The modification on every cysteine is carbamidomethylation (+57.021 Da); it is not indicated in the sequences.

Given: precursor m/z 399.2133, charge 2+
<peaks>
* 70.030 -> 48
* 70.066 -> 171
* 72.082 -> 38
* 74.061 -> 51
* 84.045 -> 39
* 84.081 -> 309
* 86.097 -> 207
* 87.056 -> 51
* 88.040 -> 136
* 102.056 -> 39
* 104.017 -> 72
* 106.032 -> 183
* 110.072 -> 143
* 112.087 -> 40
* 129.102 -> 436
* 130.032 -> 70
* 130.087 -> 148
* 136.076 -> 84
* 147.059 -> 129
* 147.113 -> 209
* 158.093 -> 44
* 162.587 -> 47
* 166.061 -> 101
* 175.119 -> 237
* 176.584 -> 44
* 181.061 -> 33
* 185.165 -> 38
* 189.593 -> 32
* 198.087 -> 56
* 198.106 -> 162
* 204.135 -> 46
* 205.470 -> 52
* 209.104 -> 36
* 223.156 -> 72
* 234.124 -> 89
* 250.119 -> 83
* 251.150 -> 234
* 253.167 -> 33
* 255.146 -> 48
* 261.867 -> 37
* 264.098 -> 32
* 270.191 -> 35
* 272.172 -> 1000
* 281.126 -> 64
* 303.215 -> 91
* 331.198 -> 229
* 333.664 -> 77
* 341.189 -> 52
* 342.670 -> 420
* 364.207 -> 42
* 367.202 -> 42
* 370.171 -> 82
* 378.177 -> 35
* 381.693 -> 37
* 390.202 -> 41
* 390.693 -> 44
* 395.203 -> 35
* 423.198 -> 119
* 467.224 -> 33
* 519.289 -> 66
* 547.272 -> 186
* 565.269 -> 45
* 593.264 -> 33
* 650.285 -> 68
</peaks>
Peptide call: LHSEPSK 90%
Modified residues: none
Molecular formula: C34H56N10O12
Theoretical neutral mass: 796.4079 Da
Precursor mass error: +5.2 ppm
Intensity explained: 43%
Bonds covered: 4 of 6
Neutral mass: 796.412 Da
Matched peaks:
<peaks>
* 70.030 -> 48 ?
* 70.066 -> 171 P immonium
* 72.082 -> 38 ?
* 74.061 -> 51 ?
* 84.045 -> 39 E-H2O immonium
* 84.081 -> 309 K-NH3 immonium
* 86.097 -> 207 L/I immonium
* 87.056 -> 51 ?
* 88.040 -> 136 ?
* 102.056 -> 39 E immonium
* 104.017 -> 72 ?
* 106.032 -> 183 ?
* 110.072 -> 143 H immonium
* 112.087 -> 40 ?
* 129.102 -> 436 y_1-H2O
* 130.032 -> 70 ?
* 130.087 -> 148 y_1-NH3
* 136.076 -> 84 ?
* 147.059 -> 129 ?
* 147.113 -> 209 y_1
* 158.093 -> 44 ?
* 162.587 -> 47 ?
* 166.061 -> 101 ?
* 175.119 -> 237 ?
* 176.584 -> 44 ?
* 181.061 -> 33 ?
* 185.165 -> 38 ?
* 189.593 -> 32 ?
* 198.087 -> 56 ?
* 198.106 -> 162 ?
* 204.135 -> 46 ?
* 205.470 -> 52 ?
* 209.104 -> 36 ?
* 223.156 -> 72 a_2
* 234.124 -> 89 ?
* 250.119 -> 83 ?
* 251.150 -> 234 b_2
* 253.167 -> 33 ?
* 255.146 -> 48 ?
* 261.867 -> 37 ?
* 264.098 -> 32 ?
* 270.191 -> 35 ?
* 272.172 -> 1000 ?
* 281.126 -> 64 ?
* 303.215 -> 91 ?
* 331.198 -> 229 y_3
* 333.664 -> 77 y_6-H2O++
* 341.189 -> 52 ?
* 342.670 -> 420 y_6++
* 364.207 -> 42 ?
* 367.202 -> 42 ?
* 370.171 -> 82 ?
* 378.177 -> 35 ?
* 381.693 -> 37 ?
* 390.202 -> 41 prec-H2O++
* 390.693 -> 44 prec-NH3++
* 395.203 -> 35 ?
* 423.198 -> 119 ?
* 467.224 -> 33 b_4
* 519.289 -> 66 ?
* 547.272 -> 186 y_5
* 565.269 -> 45 ?
* 593.264 -> 33 ?
* 650.285 -> 68 ?
</peaks>

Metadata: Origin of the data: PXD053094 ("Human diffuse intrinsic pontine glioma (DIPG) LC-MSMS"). Source species: Homo sapiens. Protein cleavage by trypsin. Tandem mass spectra were obtained on Q Exactive HF by means of HCD fragmentation.